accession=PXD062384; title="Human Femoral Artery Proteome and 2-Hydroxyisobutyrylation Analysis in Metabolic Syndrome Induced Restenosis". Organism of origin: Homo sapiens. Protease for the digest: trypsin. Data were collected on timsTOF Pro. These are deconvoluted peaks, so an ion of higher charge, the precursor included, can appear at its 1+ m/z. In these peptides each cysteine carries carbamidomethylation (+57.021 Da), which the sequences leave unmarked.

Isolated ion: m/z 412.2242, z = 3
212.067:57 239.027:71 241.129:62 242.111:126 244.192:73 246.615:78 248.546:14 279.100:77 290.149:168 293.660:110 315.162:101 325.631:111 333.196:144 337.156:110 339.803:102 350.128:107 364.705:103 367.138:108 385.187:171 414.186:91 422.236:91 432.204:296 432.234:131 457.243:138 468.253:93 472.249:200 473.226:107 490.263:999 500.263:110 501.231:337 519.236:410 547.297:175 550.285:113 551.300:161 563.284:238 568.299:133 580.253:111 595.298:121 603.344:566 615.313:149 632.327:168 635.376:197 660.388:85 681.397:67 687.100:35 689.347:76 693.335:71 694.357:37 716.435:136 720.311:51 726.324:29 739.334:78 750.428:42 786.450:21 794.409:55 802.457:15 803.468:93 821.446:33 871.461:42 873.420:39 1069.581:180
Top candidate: FFHSLLGTNAK
Assignment confidence: high, 90%
PTMs: none | Chemical formula: C58H87N15O15 | Calculated mass: 1233.6506 Da | Mass error: +0.1 ppm | Matched intensity: 48% | Source protein: Histamine N-methyltransferase (HNMT, P50135) | Residues: 157-167 | Protein's organism: Homo sapiens | Order not fixed by the main ion series: F1-H3, G7-K11
Ions assigned: 490.263 y5+, 603.344 y6+, 519.236 b4+, 501.231 b4-H2O+, 432.204 b3+, 472.249 y5-H2O+, 1069.581 y10-H2O+, 632.327 b5+, 716.435 y7+, 500.263 b9-H2O++, 293.660 y6-NH3++, 473.226 y5-NH3+, 315.162 y3-NH3+, 803.468 y8+, 414.186 b3-H2O+, 786.450 y8-NH3+